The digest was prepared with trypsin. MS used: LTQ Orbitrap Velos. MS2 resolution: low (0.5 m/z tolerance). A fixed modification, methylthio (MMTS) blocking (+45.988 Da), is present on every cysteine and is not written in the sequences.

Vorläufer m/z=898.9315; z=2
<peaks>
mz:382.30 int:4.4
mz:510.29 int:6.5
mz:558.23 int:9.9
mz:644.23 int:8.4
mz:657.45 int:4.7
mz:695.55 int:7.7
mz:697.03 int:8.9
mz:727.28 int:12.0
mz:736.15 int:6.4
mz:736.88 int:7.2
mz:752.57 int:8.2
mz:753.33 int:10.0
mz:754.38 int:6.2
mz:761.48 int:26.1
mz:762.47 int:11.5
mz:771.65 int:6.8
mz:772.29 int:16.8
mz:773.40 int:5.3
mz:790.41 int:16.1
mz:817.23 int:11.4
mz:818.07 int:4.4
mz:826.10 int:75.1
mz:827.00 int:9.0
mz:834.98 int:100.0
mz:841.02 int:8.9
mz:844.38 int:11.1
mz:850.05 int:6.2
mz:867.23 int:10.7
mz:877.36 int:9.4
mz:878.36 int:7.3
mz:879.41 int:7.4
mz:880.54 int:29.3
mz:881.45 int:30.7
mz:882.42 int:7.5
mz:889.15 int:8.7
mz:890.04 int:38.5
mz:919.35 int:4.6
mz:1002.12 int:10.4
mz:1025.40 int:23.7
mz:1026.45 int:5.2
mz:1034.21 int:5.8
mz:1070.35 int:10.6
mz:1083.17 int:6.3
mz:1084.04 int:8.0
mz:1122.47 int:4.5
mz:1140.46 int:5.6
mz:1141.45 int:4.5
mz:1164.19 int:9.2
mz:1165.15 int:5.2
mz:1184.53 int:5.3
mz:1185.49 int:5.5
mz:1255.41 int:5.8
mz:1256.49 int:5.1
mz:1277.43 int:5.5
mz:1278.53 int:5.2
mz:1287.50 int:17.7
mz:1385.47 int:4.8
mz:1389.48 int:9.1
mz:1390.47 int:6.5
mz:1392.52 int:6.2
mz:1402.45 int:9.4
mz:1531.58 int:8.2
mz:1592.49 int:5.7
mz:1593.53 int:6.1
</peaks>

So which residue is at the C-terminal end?
Lysine [K].

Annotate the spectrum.
727.28 [y6] | 826.10 [y7 +V] | 1025.40 [y9 +KA] | 1140.46 [y10 +D] | 1287.50 [y11 +F] | 644.23 [y11²⁺] | 1402.45 [y12 +D] | 1531.58 [y13 +E] | 834.98 [y14²⁺ +H] | 510.29 [b4] | 772.29 [b6 +FD] | 1070.35 [b9 +KAV] | 1184.53 [b10 +N] | 1255.41 [b11 +A] | 1392.52 [b12 +H] | 697.03 [b12²⁺] | 761.48 [b13²⁺ +E] | 879.41 [y8-H2O] | 1122.47 [y10-H2O] | 1385.47 [y12-NH3] | 890.04 [p-H2O²⁺] | 773.40 [b6+i] | 827.00 [y7+i] | 1026.45 [y9+i] | 1141.45 [y10+i] | 1256.49 [b11+i]

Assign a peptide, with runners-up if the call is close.
KHEDFDKAVNAHEEK (99%)

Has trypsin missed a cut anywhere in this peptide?
n = 2; after K1 and K7.

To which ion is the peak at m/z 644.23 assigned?
m/z 644.23 is due to y11²⁺, that is, the last 11 residues (FDKAVNAHEEK), charge 2+.

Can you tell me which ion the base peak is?
m/z 834.98 is y14²⁺: the last 14 residues (HEDFDKAVNAHEEK), charge 2+.